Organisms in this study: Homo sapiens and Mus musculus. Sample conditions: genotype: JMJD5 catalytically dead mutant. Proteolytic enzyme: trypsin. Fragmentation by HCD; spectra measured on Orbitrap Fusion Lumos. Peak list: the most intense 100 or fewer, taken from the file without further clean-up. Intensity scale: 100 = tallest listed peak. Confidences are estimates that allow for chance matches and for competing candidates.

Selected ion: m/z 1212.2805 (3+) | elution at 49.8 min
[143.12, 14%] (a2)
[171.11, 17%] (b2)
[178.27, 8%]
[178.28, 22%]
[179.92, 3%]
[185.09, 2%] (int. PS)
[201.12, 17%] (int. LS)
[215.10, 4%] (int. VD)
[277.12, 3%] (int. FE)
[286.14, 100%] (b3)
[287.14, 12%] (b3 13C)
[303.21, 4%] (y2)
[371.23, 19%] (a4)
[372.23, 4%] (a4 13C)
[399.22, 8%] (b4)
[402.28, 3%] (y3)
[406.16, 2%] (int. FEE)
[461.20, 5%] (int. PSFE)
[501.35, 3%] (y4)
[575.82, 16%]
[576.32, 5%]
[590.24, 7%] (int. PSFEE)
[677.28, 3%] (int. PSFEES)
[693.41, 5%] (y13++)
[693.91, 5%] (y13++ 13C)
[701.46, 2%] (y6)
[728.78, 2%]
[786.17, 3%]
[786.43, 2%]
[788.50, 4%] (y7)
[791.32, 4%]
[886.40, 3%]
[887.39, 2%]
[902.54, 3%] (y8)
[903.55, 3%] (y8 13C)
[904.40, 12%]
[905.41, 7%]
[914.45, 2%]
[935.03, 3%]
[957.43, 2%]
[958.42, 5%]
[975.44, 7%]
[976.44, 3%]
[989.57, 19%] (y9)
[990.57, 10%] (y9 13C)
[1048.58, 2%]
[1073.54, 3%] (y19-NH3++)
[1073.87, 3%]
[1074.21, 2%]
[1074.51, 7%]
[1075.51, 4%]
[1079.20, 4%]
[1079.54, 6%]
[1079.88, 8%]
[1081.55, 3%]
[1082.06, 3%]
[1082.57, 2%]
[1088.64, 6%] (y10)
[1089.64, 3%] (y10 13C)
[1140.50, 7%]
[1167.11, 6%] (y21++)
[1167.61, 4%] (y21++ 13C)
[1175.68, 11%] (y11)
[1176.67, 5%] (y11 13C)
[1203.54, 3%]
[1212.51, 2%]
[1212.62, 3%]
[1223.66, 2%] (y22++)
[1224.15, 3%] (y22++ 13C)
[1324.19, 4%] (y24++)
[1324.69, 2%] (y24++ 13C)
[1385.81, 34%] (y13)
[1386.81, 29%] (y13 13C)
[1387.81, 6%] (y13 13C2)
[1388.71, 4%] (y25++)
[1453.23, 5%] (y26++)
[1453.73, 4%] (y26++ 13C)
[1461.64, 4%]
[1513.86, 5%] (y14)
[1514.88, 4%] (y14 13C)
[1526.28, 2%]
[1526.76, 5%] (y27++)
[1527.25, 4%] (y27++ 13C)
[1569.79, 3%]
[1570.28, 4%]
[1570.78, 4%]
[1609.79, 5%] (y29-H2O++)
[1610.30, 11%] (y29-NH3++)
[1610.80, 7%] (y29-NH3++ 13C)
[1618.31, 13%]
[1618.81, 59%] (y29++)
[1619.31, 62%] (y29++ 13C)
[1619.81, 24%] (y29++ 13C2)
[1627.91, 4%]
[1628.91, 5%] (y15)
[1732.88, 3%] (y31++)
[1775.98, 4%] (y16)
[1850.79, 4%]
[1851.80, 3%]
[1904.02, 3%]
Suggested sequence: AVDIPSFEESNIAVEEEFN[Deamidated]QPLSVSNSSLVVRK
P(correct): 0.75
Could also be: AVDIPSFEESN[Deamidated]IAVEEEFNQPLSVSNSSLVVRK (confidence 0.05)
The doubt is over which residue is modified.
Observed mass: 3633.820 Da